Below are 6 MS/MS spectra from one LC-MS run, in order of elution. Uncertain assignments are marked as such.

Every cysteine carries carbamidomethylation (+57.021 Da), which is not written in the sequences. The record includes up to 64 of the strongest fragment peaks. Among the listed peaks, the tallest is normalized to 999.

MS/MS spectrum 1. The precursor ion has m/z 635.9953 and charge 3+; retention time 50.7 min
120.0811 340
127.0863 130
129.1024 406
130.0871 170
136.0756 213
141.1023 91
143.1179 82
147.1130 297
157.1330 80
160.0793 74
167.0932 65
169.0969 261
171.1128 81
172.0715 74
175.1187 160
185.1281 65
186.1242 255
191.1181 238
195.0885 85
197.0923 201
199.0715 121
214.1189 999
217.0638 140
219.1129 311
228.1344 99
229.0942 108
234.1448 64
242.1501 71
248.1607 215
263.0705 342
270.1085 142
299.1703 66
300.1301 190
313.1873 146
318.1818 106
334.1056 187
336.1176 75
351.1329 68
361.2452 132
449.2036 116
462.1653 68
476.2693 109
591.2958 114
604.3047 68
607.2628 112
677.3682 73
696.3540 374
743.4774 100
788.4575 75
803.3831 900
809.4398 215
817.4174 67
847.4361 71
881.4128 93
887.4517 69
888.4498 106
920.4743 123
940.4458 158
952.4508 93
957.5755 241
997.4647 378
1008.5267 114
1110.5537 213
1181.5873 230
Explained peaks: 175.1187 y_1, 607.2628 y_6, 803.3831 y_8, 940.4458 y_9, 997.4647 y_10, 1110.5537 y_11, 1181.5873 y_12, 591.2958 y_12^2, 214.1189 b_2, 313.1873 b_3, 197.0923 b_2-NH3, 186.1242 a_2, 229.0942 int(NGG), 242.1501 int(GAI), 299.1703 int(GGAI), 300.1301 int(NGGA)
Rank 1: VNVNGGAIALGHPVGCSGAR, 0.90
Explained intensity: 38%; Neutral mass: 1904.964 Da

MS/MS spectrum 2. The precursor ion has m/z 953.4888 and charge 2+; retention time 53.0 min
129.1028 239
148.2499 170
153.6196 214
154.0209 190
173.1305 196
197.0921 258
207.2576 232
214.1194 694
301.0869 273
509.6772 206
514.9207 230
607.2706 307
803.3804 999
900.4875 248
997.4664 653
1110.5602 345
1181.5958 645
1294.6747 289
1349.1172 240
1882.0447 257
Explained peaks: 607.2706 y_6, 803.3804 y_8, 997.4664 y_10, 1110.5602 y_11, 1181.5958 y_12, 1294.6747 y_13, 214.1194 b_2, 197.0921 b_2-NH3
Rank 1: VNVNGGAIALGHPVGCSGAR, 0.90
Explained intensity: 61%; Neutral mass: 1904.963 Da

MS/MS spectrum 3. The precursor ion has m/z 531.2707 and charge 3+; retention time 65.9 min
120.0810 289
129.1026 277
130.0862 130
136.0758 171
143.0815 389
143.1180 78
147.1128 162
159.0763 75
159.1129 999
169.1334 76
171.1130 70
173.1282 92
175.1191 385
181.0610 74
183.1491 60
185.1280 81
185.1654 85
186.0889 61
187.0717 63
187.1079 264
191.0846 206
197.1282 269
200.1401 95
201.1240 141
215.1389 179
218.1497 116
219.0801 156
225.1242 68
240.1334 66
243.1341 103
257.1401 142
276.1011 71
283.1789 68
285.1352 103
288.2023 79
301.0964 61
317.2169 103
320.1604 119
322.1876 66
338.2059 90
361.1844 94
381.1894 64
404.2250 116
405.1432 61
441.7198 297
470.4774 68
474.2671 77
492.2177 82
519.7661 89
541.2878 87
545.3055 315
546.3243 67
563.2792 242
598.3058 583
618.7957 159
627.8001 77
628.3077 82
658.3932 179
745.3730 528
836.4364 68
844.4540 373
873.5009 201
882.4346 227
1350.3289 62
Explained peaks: 175.1191 y_1, 404.2250 y_3, 541.2878 y_4, 598.3058 y_5, 745.3730 y_6, 882.4346 y_7, 441.7198 y_7^2, 519.7661 y_9^2, 563.2792 y_10^2, 627.8001 y_11^2, 225.1242 b_2, 338.2059 b_3, 618.7957 y_11-H2O^2, 197.1282 a_2, 381.1894 int(SGVH), 120.0810 imm(F), 628.3077 y_11^2 13C
Rank 1: [Gln->pyro-Glu]-QLLESGVHFGHQTR, 0.99
Explained intensity: 35%; Neutral mass: 1590.790 Da

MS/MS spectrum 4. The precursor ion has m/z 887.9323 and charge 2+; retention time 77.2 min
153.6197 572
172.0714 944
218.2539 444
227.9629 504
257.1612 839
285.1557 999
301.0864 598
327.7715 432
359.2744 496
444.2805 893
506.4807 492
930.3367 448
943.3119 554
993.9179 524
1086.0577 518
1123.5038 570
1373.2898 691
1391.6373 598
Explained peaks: 444.2805 y_4, 1391.6373 y_14, 172.0714 b_2, 285.1557 b_3, 257.1612 a_3
Rank 1: GNIVSMTGDGVNDAPSLK, 0.60
Neutral mass: 1773.850 Da

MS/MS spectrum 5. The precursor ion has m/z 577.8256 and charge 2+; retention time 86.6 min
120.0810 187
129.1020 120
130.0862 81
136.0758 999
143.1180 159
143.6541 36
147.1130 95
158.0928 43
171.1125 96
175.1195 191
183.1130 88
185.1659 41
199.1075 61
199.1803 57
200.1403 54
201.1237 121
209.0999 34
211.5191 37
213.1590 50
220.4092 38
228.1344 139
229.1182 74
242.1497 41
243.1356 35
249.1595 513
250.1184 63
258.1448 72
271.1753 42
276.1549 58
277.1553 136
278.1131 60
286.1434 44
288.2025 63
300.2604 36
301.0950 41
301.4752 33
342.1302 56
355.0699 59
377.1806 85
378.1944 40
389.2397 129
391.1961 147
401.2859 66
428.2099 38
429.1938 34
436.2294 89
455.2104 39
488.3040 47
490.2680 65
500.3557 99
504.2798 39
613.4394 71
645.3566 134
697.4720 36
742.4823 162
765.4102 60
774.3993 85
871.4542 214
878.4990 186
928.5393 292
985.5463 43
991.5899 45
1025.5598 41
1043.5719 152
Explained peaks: 147.1130 y_1, 276.1549 y_2, 389.2397 y_3, 488.3040 y_4, 765.4102 y_6, 878.4990 y_7, 991.5899 y_8, 277.1553 b_2, 504.2798 b_4, 129.1020 y_1-H2O, 130.0862 y_1-NH3, 258.1448 y_2-H2O, 249.1595 a_2, 377.1806 int(NYV), 391.1961 int(INY), 490.2680 int(INYV), 136.0758 imm(Y)
Rank 1: YIINYVLEK, 0.99
Explained intensity: 44%; Neutral mass: 1153.637 Da

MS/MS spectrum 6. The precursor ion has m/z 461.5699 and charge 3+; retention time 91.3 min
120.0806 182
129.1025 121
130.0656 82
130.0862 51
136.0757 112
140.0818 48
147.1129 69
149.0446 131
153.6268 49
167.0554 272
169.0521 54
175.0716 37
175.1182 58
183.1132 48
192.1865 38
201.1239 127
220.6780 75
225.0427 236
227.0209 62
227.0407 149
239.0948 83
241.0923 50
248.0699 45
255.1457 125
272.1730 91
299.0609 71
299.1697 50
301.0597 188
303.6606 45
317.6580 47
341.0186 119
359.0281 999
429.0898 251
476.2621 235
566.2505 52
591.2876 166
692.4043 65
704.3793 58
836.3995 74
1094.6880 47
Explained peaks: 175.1182 y_1, 272.1730 y_2, 476.2621 y_4, 591.2876 y_5, 704.3793 y_6, 566.2505 b_5, 255.1457 y_2-NH3, 120.0806 imm(F)
Rank 1: GQHGWLLDGFPR, 0.98
Explained intensity: 20%; Neutral mass: 1381.688 Da

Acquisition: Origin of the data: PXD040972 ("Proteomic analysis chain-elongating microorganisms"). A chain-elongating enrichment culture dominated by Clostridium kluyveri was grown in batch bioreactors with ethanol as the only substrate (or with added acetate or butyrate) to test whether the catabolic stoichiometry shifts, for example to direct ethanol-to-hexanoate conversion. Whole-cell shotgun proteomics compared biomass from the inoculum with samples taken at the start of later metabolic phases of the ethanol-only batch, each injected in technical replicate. Cell pellets lysed by bead beating in TEAB/NaDOC/B-PER, TCA precipitation, reduction, alkylation, trypsin digestion, HLB SPE; nanoLC C18 (EASY-nLC 1200) with Q Exactive Plus Orbitrap, DDA top 10, label-free quantification. Digestion of the proteins employed trypsin. The experiment used HCD for fragmentation.